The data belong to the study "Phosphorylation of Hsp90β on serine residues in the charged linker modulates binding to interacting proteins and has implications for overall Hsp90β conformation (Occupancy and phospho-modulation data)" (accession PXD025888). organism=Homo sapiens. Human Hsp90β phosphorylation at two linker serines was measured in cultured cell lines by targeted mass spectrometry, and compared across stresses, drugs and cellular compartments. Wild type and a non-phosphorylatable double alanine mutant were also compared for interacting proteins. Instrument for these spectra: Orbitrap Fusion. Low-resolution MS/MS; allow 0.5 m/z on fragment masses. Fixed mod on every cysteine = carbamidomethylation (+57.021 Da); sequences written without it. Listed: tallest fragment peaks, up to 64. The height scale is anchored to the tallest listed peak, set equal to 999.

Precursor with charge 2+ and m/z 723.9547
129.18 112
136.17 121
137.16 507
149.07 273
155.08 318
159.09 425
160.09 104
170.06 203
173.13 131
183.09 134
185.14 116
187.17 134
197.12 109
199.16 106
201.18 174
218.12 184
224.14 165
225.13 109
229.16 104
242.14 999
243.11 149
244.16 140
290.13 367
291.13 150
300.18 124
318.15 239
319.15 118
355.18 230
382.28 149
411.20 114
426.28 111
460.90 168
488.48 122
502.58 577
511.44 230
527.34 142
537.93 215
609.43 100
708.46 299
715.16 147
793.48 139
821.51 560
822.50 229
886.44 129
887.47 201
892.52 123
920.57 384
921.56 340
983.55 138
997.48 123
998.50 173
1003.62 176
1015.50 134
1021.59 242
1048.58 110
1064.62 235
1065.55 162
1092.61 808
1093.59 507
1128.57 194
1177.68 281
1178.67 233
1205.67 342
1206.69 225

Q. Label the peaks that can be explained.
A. {"137.16": "y1-H2O", "155.08": "y1", "224.14": "y2-H2O", "242.14": "y2", "355.18": "y3", "426.28": "y4", "511.44": "b9++", "527.34": "y5", "708.46": "b6", "715.16": "precursor-H2O++", "793.48": "a7", "821.51": "b7", "822.50": "b7 M+1", "892.52": "a8", "920.57": "b8", "1003.62": "b9-H2O", "1021.59": "b9", "1064.62": "a10", "1092.61": "b10", "1093.59": "b10 M+1", "1177.68": "a11", "1205.67": "b11", "1206.69": "b11 M+1"}

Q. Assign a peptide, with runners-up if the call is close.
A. IR(+10)VESLLVTAISK(+8)
Certainty: 99%
Runners-up: n/a

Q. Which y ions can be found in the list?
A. y1, y2, y3, y4 and y5.

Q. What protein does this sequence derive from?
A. ATP-dependent RNA helicase DHX15 (DHX15, O43143), residues 451 to 463.

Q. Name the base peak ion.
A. The peak at m/z 242.14 comes from y2, that is, the last 2 residues (SK), charge 1+.